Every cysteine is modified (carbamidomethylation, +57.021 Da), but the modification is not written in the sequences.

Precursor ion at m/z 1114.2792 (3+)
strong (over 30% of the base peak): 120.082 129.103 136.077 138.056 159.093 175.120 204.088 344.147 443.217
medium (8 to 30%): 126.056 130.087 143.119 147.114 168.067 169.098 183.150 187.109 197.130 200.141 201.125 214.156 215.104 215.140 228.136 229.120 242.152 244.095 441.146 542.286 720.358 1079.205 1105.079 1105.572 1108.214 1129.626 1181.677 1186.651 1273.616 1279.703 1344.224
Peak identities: {"y1": 175.120, "y11": 1181.677, "b2": 215.104, "b3": 344.147, "b4": 443.217, "b5": 542.286, "a2": 187.109}
Sequence: DVEVVLESVNNNNIVGTILHPQGNIAEALLR (0.60) or something unlisted (0.40)
Observed mass: 3339.816 Da

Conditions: Sample species: Bombyx mori. The sample: extract: HILIC glycopeptide enrichment, trypsin in-solution digest. Protein cleavage by trypsin. Acquisition details: instrument Q Exactive HF, fragmentation HCD.